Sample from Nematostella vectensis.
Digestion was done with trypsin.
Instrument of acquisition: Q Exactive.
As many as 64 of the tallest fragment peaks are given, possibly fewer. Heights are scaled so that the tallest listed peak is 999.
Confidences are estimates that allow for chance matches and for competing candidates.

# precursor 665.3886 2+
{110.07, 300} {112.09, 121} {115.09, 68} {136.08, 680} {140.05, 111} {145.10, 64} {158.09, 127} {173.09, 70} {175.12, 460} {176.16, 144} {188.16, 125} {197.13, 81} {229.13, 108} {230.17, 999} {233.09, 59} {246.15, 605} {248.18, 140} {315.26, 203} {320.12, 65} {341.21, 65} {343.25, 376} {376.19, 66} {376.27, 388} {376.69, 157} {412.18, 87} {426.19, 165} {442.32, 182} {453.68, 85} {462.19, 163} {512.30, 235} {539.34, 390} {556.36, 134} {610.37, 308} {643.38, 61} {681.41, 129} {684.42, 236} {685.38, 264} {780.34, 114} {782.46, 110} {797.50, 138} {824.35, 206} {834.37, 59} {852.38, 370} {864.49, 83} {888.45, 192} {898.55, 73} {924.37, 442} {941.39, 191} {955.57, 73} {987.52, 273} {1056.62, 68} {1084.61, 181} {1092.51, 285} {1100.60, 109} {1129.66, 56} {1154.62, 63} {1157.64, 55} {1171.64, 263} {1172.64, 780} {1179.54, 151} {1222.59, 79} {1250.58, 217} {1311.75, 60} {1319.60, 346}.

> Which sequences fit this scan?
(tmt)-LVNQLTGEAR
Conf.: 0.99
Runners-up: none

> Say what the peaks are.
tag ion 230.17, y2 246.15, y1 175.12, b3-NH3 539.34, b1 343.25, y9 987.52, b4 684.42, a1 315.26, y8 888.45, b2 442.32, b8 1084.61, b5 797.50, b3 556.36, y1-NH3 158.09, immonium R-NH3 112.09, y2-NH3 229.13, b7 955.57, b6 898.55, a8 1056.62

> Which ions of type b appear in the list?
b1, b2, b3, b4, b5, b6, b7 and b8.

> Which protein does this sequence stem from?
MICOS complex subunit MIC60 (NEMVEDRAFT_v1g50774, A7SYX7), residues 492 to 501.